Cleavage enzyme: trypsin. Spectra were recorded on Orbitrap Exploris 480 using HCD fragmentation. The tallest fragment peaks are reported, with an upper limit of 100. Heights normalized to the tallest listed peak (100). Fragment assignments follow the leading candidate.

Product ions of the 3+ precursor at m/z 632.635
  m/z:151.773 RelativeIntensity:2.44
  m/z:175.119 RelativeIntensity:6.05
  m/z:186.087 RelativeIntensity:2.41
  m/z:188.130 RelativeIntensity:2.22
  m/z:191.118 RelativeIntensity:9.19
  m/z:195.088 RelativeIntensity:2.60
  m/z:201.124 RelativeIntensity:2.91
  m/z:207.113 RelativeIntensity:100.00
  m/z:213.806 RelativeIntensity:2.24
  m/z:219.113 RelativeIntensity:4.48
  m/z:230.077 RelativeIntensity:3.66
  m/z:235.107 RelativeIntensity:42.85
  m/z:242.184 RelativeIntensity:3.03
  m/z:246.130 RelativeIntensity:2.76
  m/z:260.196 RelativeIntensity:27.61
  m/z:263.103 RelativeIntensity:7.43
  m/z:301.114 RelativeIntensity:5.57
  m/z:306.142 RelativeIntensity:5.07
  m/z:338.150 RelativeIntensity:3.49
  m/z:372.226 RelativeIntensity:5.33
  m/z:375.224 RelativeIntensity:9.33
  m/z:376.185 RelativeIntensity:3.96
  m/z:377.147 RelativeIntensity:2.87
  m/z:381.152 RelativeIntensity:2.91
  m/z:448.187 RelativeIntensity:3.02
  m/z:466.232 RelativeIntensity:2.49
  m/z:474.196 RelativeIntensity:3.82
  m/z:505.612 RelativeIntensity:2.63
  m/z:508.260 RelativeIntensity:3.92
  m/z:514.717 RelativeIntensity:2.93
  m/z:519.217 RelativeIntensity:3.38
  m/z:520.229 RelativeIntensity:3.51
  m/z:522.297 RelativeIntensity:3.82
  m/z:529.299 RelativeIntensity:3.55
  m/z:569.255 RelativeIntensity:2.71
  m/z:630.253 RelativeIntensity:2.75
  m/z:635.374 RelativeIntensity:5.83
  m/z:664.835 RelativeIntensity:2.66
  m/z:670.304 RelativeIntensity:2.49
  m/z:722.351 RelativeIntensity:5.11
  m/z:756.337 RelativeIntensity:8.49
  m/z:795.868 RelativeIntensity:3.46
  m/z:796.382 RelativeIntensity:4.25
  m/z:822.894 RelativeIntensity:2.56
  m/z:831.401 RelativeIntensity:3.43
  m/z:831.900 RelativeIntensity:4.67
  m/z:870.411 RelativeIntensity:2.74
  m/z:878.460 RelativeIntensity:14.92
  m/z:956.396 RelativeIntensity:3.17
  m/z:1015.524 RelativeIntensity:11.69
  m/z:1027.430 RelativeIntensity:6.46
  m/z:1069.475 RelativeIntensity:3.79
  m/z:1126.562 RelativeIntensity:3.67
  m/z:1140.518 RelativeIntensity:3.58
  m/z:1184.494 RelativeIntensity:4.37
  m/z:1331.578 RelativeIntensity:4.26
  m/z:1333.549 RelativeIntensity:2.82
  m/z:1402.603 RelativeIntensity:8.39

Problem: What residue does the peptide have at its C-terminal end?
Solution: Lysine (K)

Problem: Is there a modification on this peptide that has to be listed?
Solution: No reportable modification.

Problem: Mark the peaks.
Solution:
186.087 NA internal
191.118 AF-CO internal
195.088 HG internal
207.113 a2
219.113 AF internal
230.077 DN internal
235.107 b2
242.184 y2-H2O
260.196 y2
263.103 FD internal
301.114 DNA internal
306.142 b3
375.224 y3
376.185 DLF internal
377.147 FDN internal
381.152 HGAD internal
508.260 y9++
522.297 y4
635.374 y5
664.835 y12++
722.351 y13++
795.868 y14++
822.894 y15-NH3++
831.401 y15++
831.900 y15++ 13C
878.460 y8
1015.524 y9
1126.562 y10-NH3

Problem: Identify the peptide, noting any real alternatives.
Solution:
1. AYAFDNAQHGADLFDLK (99%)

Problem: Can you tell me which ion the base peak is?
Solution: m/z 207.113 is assigned as a2, that is, the first 2 residues (AY), charge 1+, minus CO.

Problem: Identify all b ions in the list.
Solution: b2 and b3.